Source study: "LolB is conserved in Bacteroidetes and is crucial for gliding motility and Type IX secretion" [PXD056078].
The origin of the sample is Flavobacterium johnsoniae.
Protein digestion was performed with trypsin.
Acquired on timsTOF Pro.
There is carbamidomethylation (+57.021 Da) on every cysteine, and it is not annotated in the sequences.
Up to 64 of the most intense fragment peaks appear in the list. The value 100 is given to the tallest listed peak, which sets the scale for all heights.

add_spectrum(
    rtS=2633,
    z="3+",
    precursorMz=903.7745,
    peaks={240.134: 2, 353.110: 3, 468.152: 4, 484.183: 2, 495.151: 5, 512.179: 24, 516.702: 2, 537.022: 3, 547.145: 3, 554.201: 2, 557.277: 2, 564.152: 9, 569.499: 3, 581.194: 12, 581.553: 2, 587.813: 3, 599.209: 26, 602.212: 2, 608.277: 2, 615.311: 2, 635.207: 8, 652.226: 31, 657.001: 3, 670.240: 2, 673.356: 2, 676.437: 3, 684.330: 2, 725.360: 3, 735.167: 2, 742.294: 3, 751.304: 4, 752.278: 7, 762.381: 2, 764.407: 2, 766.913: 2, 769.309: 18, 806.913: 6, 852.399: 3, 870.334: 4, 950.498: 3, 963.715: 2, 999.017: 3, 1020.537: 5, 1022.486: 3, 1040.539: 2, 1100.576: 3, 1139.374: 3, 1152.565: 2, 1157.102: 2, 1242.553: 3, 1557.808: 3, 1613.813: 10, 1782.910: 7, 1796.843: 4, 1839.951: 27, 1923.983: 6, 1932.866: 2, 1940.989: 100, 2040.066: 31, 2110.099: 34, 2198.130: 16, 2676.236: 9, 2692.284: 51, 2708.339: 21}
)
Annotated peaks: 806.913 = y(15)²⁺; 1782.910 = y(17); 1839.951 = y(18); 1940.989 = y(19); 2040.066 = y(20); 1020.537 = y(20)²⁺; 2198.130 = y(22); 512.179 = b(5); 599.209 = b(6); 670.240 = b(7); 769.309 = b(8); 1923.983 = y(19)-NH3; 495.151 = b(5)-NH3; 581.194 = b(6)-H2O; 652.226 = b(7)-H2O; 751.304 = b(8)-H2O; 752.278 = b(8)-NH3; 852.399 = b(18)-H2O²⁺; 1932.866 = b(20)-NH3
Candidate: (-17.03)-QDGNNSAVTGGIGSEHLTDIANTIDVK (90%)
PTMs: cyclisation to pyroglutamate on the N-terminus
Formula: C112H181N33O45
Calculated mass: 2708.2889 Da
Precursor error: +4.7 ppm
Explained intensity: 58%
Bonds covered: 7 of 26